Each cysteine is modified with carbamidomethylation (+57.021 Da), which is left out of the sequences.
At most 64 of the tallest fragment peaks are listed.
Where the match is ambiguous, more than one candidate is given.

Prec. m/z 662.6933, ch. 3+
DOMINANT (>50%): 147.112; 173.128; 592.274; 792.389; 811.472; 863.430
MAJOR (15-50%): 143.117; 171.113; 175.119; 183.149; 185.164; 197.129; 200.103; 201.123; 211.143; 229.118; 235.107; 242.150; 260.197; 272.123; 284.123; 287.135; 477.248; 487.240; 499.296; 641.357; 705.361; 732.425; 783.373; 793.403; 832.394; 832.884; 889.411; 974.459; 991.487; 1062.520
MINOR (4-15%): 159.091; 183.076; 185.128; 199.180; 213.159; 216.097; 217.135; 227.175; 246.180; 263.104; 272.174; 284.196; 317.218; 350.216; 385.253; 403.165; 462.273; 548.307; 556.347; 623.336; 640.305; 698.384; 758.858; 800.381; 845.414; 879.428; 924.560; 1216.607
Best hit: IGIASQALGIAQASLDCAVK
Chance of being right: 0.99
Next best: none close
Calculated mass: 1985.0616 Da
Cleavages seen: 14 of 19
Protein match: Short-chain specific acyl-CoA dehydrogenase, mitochondrial (Acads, Q07417)
Species: Mus musculus
Measured neutral mass: 1985.058 Da
Marked peaks: 143.117 is a2, 147.112 is y1, 171.113 is b2, 173.128 is int(SL-CO), 185.128 is int(IA), 200.103 is int(QA), 201.123 is int(SL), 216.097 is int(SQ), 229.118 is int(LD), 242.150 is int(GIA), 246.180 is y2, 284.196 is b3, 287.135 is int(ASQ), 317.218 is y3, 477.248 is y4, 487.240 is y9-H2O^2, 592.274 is y5, 641.357 is b7, 705.361 is y6, 792.389 is y7, 811.472 is b9, 845.414 is y8-H2O, 863.430 is y8, 924.560 is b10, 974.459 is y9-NH3, 991.487 is y9, 1062.520 is y10

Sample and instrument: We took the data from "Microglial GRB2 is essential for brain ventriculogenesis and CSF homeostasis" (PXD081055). This sample is of Mus musculus origin. Proteins were proteolysed with trypsin. MS/MS on Q Exactive Plus, fragmentation by HCD.